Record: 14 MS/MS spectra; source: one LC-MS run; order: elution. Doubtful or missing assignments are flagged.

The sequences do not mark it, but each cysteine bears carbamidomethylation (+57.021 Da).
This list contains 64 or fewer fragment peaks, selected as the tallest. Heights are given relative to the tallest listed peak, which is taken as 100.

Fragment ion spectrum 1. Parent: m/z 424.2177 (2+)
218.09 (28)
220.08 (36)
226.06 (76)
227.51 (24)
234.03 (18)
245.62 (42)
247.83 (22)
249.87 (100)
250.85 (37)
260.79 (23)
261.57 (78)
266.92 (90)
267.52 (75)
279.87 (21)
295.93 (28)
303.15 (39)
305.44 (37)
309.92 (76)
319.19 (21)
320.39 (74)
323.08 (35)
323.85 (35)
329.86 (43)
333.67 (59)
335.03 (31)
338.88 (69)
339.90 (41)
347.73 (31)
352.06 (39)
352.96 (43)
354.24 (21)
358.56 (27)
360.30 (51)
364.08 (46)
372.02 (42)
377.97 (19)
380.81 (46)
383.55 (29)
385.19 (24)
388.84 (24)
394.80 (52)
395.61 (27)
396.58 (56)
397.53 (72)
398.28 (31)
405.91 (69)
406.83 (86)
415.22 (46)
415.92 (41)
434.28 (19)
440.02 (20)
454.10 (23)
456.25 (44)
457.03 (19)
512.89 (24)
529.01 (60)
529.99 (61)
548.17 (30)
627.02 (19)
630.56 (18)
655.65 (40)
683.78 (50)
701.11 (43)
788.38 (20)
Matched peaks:
- precursor-18(2+), 415.22
- y2, 218.09
- y3, 319.19
- y4, 434.28
Suggested sequence: REQDTAK (confidence 0.40)
Precursor neutral mass: 846.421 Da

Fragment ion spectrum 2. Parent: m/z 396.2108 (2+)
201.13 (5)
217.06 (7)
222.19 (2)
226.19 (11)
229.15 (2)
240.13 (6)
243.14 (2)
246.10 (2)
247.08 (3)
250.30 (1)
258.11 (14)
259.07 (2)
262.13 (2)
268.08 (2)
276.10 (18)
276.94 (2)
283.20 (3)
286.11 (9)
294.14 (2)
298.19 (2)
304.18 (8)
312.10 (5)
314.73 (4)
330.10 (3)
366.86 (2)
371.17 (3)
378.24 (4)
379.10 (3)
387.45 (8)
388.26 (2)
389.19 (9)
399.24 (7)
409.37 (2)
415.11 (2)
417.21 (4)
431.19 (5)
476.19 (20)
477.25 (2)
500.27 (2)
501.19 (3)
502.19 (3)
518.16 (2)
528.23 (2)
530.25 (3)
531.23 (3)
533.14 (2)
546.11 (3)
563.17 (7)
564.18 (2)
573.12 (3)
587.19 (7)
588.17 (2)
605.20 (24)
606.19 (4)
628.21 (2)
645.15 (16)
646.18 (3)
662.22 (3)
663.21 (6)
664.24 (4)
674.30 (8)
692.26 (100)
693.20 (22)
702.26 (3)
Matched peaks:
- y6, 692.26
- y5, 605.20
- y6+i, 693.20
- y4, 476.19
- y2, 276.10
- b6, 645.15
- y2-18, 258.11
- y3, 389.19
- y6-18, 674.30
- y5-18, 587.19
- y5+i, 606.19
- y3-18, 371.17
- b6+i, 646.18
- y4+i, 477.25
Suggested sequence: VSESIEK (confidence 0.98)
PTMs: none; Theoretical neutral mass: 790.4072 Da; Precursor neutral mass: 790.407 Da; Order not fixed by the main ion series: none

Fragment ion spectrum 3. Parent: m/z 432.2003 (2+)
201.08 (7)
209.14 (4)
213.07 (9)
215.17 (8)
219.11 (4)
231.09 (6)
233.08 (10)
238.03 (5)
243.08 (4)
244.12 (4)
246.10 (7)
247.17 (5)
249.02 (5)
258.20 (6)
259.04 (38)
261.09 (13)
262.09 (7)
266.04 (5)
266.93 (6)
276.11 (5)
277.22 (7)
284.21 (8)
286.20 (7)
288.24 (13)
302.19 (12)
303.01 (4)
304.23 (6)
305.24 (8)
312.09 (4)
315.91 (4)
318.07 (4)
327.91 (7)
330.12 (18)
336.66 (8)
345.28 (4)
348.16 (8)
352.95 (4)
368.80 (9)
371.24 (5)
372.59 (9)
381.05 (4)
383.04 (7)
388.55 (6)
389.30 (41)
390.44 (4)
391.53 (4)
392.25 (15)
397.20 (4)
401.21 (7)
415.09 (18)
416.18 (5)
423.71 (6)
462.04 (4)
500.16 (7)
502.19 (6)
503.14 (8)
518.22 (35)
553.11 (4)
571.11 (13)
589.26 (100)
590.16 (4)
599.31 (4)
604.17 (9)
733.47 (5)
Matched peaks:
- y2-17, 259.04
- b2, 261.09
- y5(2+), 302.19
- a2, 233.08
- y4, 502.19
- y2-18, 258.20
- y2, 276.11
- b2-18, 243.08
Suggested sequence: METPETR (confidence 0.25)
Precursor neutral mass: 862.386 Da

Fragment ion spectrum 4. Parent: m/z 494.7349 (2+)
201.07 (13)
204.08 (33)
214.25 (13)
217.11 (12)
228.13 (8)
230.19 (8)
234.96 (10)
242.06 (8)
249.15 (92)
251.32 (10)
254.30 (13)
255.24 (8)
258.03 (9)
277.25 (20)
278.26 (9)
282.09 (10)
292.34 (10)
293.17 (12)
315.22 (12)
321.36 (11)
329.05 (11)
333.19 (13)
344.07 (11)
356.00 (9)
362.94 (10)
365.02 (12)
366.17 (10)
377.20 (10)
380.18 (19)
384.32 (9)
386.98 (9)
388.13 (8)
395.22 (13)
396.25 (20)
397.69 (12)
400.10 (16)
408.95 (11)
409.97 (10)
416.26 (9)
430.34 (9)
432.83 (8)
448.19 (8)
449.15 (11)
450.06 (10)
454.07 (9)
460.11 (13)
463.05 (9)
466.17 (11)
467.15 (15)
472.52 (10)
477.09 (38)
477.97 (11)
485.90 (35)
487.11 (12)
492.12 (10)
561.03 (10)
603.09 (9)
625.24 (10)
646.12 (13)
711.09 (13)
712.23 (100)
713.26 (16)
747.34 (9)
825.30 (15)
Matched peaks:
- y6, 712.23
- a2, 249.15
- precursor-18(2+), 485.90
- y2, 204.08
- b2, 277.25
- y6+i, 713.26
- y7, 825.30
- y3, 333.19
- y5, 625.24
Suggested sequence: YLSEYEGK (confidence 0.75)
Precursor neutral mass: 987.455 Da

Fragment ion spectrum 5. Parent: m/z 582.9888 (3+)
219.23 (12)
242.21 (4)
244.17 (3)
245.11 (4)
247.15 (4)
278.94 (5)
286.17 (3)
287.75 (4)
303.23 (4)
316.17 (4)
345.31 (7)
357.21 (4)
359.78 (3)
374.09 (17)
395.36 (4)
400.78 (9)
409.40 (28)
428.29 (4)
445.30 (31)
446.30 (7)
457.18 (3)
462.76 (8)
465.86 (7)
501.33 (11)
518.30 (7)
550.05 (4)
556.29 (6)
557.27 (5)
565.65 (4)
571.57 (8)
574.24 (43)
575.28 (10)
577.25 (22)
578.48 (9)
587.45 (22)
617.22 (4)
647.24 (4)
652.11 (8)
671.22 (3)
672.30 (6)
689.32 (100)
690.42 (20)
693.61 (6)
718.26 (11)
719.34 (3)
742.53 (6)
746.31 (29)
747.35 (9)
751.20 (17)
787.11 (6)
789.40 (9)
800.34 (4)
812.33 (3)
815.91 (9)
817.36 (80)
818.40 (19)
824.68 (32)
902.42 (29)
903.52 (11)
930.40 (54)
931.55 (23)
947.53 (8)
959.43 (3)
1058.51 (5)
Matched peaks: none
Suggested sequence: not identified
Precursor neutral mass: 1745.945 Da

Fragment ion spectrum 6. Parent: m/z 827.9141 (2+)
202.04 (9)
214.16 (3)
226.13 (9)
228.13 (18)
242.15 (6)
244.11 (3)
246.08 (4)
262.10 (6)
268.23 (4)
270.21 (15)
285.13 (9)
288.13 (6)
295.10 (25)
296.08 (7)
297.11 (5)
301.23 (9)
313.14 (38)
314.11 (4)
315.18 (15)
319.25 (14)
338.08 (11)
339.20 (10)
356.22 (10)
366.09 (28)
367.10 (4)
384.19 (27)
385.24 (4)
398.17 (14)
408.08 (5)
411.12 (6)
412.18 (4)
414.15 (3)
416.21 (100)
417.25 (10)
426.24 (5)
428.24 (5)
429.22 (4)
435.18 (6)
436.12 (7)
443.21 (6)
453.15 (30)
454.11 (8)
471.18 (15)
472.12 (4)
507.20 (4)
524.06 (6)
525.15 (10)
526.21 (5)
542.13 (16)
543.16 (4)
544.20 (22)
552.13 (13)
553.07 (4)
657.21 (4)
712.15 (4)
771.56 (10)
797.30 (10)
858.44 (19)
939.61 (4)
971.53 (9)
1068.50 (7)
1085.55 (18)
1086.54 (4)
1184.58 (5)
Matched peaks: none
Suggested sequence: none found
Precursor neutral mass: 1653.814 Da

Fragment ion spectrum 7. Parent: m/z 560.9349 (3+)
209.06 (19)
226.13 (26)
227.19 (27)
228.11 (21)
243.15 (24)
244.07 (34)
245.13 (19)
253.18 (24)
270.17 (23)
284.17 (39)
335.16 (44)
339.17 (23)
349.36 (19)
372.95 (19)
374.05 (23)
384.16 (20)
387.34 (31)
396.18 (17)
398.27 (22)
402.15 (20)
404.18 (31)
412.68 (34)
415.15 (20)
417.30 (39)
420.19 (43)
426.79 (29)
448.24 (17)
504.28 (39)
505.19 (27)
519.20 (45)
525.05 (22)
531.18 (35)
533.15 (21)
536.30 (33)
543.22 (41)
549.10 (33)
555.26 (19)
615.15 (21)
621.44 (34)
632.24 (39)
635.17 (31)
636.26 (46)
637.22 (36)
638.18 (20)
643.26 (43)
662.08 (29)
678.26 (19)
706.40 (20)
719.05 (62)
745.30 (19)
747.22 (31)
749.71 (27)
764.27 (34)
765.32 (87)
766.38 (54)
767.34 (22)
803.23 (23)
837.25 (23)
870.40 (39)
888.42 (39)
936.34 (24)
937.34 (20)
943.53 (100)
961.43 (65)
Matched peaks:
- y5, 519.20
- y11(2+), 643.26
- y9(2+), 504.28
- y6, 632.24
- y4, 404.18
- b7, 936.34
- b6, 837.25
- precursor-18(3+), 555.26
- b3, 396.18
Suggested sequence: EEHYDYVILDTAGR (confidence 0.90)
PTMs: none; Theoretical neutral mass: 1679.7791 Da; Precursor neutral mass: 1679.783 Da; Order not fixed by the main ion series: E1-H3, Y4-D5, T11-R14

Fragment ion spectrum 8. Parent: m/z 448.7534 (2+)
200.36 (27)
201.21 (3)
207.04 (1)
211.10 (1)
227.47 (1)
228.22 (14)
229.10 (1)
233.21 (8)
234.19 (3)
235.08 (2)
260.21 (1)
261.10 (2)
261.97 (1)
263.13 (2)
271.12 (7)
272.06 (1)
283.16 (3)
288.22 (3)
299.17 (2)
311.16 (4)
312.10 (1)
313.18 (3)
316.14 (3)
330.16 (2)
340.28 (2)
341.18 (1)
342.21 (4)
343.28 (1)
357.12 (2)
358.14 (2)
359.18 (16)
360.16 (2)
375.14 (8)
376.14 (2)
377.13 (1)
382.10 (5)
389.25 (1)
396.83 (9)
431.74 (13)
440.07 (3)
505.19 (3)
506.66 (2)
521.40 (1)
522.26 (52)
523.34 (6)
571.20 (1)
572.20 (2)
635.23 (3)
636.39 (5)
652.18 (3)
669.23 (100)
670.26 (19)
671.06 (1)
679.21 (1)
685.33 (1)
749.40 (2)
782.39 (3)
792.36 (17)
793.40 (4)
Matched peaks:
- y5, 669.23
- y4, 522.26
- y5+i, 670.26
- y3, 359.18
- b2, 228.22
- b3, 375.14
- y2-17, 271.12
- y4+i, 523.34
- y3-17, 342.21
- y2, 288.22
- y6, 782.39
- y4-17, 505.19
- b3+i, 376.14
- y3+i, 360.16
Suggested sequence: NLFYAIR (confidence 0.90)
PTMs: none; Theoretical neutral mass: 895.4916 Da; Precursor neutral mass: 895.492 Da; Order not fixed by the main ion series: I6-R7

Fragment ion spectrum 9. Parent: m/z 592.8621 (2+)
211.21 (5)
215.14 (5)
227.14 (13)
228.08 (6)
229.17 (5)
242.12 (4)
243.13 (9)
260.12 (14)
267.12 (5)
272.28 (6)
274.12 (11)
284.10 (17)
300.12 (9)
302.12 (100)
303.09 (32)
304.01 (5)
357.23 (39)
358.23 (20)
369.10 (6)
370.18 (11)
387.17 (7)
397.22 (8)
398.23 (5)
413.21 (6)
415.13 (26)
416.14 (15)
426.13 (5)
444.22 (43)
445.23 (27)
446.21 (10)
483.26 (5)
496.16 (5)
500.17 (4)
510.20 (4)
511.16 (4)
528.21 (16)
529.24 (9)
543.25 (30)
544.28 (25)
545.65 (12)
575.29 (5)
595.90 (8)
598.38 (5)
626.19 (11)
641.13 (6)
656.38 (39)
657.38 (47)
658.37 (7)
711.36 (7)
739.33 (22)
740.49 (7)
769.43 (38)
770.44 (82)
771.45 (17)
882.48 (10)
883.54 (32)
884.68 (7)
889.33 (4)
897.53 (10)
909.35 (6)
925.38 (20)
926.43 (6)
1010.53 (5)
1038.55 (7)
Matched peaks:
- y6, 770.44
- b5, 656.38
- b6, 769.43
- b4, 543.25
- b3, 415.13
- y6+i, 771.45
- y8(2+), 528.21
- b7, 882.48
- b3-18, 397.22
- a3, 387.17
- y8-17, 1038.55
- b8, 1010.53
Suggested sequence: EERQLILKR (confidence 0.98)
PTMs: none; Theoretical neutral mass: 1183.7037 Da; Precursor neutral mass: 1183.710 Da; Order not fixed by the main ion series: E2-R3

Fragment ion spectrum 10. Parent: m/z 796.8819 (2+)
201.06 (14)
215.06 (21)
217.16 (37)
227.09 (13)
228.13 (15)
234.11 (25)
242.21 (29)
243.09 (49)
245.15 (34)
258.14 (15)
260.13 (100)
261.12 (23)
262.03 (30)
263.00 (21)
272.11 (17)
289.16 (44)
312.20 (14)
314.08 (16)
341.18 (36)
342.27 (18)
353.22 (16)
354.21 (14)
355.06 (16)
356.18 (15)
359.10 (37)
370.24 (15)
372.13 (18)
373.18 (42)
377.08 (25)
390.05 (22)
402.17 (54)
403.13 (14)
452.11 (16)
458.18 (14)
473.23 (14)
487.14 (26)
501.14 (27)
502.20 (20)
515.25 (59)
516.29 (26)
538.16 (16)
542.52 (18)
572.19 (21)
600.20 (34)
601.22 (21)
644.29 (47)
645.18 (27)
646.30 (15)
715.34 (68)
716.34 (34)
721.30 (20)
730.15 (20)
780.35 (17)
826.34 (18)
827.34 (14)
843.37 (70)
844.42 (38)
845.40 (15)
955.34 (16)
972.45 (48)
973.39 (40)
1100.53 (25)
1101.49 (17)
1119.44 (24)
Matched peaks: none
Suggested sequence: none found
Precursor neutral mass: 1591.749 Da

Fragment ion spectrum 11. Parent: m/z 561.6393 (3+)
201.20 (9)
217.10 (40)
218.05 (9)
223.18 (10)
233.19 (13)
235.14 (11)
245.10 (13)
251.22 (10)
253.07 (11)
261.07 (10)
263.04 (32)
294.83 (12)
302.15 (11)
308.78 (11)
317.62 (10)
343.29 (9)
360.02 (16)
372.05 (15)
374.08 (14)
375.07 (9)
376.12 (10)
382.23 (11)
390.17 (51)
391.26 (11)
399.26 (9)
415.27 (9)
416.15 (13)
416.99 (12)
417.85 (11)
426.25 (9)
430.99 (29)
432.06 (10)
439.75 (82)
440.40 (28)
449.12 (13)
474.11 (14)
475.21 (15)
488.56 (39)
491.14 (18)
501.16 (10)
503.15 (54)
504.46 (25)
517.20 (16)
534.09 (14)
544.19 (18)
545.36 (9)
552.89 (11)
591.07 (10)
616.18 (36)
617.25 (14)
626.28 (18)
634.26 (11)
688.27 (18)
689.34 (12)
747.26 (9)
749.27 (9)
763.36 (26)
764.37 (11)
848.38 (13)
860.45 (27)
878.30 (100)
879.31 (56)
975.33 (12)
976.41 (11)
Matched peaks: none
Suggested sequence: unidentified
Precursor neutral mass: 1681.896 Da

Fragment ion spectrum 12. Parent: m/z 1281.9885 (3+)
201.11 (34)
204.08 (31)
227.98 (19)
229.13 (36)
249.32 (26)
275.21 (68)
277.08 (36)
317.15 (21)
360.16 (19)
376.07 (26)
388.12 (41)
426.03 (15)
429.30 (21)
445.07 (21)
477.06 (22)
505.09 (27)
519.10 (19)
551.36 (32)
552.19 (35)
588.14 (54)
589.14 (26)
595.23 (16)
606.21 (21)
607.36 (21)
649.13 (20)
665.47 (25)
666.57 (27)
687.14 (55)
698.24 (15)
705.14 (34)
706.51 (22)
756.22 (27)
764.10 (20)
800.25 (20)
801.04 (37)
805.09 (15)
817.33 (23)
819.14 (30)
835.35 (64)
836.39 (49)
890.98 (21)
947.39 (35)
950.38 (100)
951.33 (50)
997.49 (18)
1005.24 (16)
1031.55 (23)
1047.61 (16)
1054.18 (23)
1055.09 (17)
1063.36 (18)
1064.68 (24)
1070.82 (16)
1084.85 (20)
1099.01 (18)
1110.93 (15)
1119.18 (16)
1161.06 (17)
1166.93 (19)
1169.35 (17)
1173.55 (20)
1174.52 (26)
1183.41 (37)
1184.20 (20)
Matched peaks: none
Suggested sequence: unassigned
Precursor neutral mass: 3842.944 Da

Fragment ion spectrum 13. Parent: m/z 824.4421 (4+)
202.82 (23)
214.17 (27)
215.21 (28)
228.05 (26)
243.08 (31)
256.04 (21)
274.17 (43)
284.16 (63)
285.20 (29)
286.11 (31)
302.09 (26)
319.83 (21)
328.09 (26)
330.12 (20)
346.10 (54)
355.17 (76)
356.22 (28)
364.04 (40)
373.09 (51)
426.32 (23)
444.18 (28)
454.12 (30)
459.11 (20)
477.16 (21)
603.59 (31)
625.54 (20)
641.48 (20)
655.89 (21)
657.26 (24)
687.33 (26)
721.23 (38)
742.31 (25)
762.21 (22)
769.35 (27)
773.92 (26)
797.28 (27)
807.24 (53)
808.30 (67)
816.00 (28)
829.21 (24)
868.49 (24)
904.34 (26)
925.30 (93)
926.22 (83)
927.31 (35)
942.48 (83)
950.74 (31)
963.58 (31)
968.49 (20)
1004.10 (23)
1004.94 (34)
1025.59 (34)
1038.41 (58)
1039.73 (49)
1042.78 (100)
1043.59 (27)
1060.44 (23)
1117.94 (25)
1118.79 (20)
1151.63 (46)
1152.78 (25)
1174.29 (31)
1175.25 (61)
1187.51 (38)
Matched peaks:
- y8, 925.30
- y9, 1038.41
- b4, 373.09
- y10, 1151.63
- y2, 274.17
- y6, 721.23
- y21(2+), 1174.29
- b3, 286.11
- b5-18, 454.12
- a5, 444.18
- y16(2+), 904.34
- y10+i, 1152.78
- y20(2+), 1117.94
- y7, 868.49
- y27(3+), 1004.10
- y19(2+), 1060.44
- y2-18, 256.04
- y17(2+), 968.49
Suggested sequence: AVDSVFDTILDALKNGDKIQLIGFGNFEVR (confidence 0.90)
PTMs: none; Theoretical neutral mass: 3293.7296 Da; Precursor neutral mass: 3293.739 Da; Order not fixed by the main ion series: A1-D3, V5-I9, A12-L13, N15-Q20, G25-E28, V29-R30

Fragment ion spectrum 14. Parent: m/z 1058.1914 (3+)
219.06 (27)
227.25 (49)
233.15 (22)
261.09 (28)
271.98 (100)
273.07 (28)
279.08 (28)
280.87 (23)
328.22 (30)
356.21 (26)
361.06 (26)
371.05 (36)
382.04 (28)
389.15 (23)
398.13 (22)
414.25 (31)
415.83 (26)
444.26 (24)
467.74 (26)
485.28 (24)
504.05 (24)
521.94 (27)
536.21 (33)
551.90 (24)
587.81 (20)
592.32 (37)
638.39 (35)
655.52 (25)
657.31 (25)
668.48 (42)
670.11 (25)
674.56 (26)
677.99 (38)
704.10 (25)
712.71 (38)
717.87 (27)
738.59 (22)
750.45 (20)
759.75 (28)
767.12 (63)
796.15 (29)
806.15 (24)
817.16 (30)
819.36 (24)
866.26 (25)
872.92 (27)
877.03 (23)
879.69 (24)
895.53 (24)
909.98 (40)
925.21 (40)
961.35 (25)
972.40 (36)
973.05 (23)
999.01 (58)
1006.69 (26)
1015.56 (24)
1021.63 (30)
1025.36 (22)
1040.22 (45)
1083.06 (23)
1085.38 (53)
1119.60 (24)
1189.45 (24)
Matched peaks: none
Suggested sequence: no confident match
Precursor neutral mass: 3171.552 Da

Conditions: The biological material was derived from Bacillus subtilis subsp. subtilis NCIB 3610 = ATCC 6051 = DSM 10. Conditions of this sample: strain: NCIB 3610; material: pellicle biofilm cells; time: 32 h. Protease: trypsin. Precursor fragmentation: HCD. Fragments were measured at unit resolution, so match them within 0.5 m/z.